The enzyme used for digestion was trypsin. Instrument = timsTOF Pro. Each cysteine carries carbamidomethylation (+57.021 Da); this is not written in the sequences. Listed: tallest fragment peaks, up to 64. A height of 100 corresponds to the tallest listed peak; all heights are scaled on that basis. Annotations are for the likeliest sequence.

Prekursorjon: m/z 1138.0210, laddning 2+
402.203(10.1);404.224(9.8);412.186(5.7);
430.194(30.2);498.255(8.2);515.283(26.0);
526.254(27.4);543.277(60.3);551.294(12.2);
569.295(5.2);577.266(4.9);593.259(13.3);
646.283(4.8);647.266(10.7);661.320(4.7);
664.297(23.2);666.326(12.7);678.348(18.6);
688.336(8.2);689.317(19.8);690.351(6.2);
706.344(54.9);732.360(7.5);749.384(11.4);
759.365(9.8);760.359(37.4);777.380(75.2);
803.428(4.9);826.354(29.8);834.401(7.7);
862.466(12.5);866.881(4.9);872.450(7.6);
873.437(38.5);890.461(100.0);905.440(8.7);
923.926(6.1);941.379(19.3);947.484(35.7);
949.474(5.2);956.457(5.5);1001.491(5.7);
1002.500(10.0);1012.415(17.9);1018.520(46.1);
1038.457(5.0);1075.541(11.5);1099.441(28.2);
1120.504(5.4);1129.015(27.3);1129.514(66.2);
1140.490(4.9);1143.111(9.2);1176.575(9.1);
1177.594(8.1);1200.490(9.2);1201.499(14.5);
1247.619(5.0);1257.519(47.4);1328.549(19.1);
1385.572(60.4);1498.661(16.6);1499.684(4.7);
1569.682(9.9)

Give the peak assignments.
- 404.224: y3
- 551.294: y4
- 666.326: y5
- 826.354: y6
- 941.379: y7
- 1012.415: y8
- 1099.441: y9
- 1200.490: y10
- 1257.519: y11
- 1328.549: y12
- 1385.572: y13
- 1498.661: y14
- 1569.682: y15
- 866.881: y16^2
- 430.194: b4
- 543.277: b5
- 706.344: b6
- 777.380: b7
- 890.461: b8
- 947.484: b9
- 1018.520: b10
- 1075.541: b11
- 1176.575: b12
- 412.186: b4-H2O
- 526.254: b5-NH3
- 688.336: b6-H2O
- 689.317: b6-NH3
- 759.365: b7-H2O
- 760.359: b7-NH3
- 872.450: b8-H2O
- 873.437: b8-NH3
- 1001.491: b10-NH3
- 515.283: a5
- 678.348: a6
- 749.384: a7
- 862.466: a8
- 1129.015: prec-H2O^2
- 1129.514: prec-NH3^2

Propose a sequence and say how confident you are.
LSDNIYALGAGTSADCDFQTR (prob. 99%)

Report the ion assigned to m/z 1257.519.
The peak at m/z 1257.519 is the ion y11, which here means the last 11 residues (GTSADCDFQTR), charge 1+.

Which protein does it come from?
Proteasome subunit beta (BJG266_LOCUS39306, A0A816CNT1, Adineta steineri), residues 75 to 95; the same sequence is also encoded elsewhere (other genes: 2).

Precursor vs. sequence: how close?
Calculated m/z: 1138.0184; error: +2.3 ppm.

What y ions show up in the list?
y3, y4, y5, y6, y7, y8, y9, y10, y11, y12, y13, y14, y15 and y16.